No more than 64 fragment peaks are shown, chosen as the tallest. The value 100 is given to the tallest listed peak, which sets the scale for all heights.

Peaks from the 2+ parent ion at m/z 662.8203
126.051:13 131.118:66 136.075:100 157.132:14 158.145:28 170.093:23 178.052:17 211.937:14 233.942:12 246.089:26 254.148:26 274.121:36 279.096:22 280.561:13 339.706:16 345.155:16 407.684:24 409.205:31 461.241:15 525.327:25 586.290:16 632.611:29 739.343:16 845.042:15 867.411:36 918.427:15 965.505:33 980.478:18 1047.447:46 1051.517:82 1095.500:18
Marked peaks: 409.205 = y(3) +FDK, 739.343 = y(6) +C[+57.0215]AV, 867.411 = y(7) +Q, 980.478 = y(8) +L, 1051.517 = y(9) +A, 274.121 = b(2) +LC[+57.0215], 345.155 = b(3) +A, 586.290 = b(5) +LQ
Candidate: LC[+57.0215]ALQC[+57.0215]AVFDK
Probability correct: 99%
Molecular formula: C57H93N15O17S2
Monoisotopic mass: 1323.6315 Da
Intensity explained: 29%
Cleavages seen: 5 of 10
Species: Homo sapiens
Precursor neutral mass: 1323.626 Da

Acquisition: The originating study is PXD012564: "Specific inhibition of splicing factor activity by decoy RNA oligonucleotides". Species sampled: Homo sapiens. Experimental condition: strain: HEK293; material: nuclear extract; extract: biotinylated RNA oligonucleotide pull-down. Digested with trypsin. Instrument of acquisition: Q Exactive. Multiply charged fragments may be listed at their singly charged m/z, since the data were charge-deconvoluted.